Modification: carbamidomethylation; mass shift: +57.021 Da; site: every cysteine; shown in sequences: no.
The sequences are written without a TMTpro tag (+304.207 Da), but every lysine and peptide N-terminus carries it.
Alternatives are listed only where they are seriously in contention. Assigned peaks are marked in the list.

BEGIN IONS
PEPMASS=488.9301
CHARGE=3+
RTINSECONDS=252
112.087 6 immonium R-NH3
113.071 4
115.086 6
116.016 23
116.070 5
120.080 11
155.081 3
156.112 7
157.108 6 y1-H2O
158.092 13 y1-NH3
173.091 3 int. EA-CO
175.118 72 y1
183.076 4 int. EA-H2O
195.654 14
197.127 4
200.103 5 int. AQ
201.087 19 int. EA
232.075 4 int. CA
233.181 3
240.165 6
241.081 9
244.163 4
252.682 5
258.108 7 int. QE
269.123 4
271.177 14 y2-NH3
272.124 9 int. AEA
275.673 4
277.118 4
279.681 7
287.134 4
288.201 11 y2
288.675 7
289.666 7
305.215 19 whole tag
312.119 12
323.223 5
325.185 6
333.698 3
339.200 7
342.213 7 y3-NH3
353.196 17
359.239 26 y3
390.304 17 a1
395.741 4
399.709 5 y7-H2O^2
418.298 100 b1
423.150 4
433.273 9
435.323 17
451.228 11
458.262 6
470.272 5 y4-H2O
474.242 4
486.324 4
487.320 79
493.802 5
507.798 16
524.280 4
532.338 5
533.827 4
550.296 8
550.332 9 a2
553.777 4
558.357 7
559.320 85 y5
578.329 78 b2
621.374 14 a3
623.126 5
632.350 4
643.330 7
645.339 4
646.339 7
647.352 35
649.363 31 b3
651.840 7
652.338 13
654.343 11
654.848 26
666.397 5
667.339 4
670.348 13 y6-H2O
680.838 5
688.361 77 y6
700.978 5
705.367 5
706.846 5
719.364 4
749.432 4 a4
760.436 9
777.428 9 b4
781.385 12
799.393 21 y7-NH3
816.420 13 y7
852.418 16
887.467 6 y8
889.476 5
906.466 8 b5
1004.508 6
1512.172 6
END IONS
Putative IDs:
- LCAQEAEALR	secure
Mods: only the fixed ones
Calculated mass: 1463.7727 Da
Matched intensity: 55%
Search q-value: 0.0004
Species: Homo sapiens
Measured neutral mass: 1463.768 Da
Another precursor seems to contribute: RDELPVFER (3+, m/z 488.94): y3 451.228, y4 550.296, y5 647.352, y6 760.436, y7 889.476, y8 1004.508

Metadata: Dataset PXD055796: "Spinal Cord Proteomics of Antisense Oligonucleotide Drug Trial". The sample under study is from Homo sapiens. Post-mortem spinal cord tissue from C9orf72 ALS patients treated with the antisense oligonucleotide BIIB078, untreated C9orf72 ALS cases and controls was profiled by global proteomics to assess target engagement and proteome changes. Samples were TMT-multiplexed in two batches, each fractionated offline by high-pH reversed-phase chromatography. Experimental condition: run type: fraction series; material: spinal cord tissue; extract: high-pH reversed-phase peptide fraction; fraction: 56. Proteolytic enzyme: trypsin. Spectra were recorded on Orbitrap Astral using HCD fragmentation.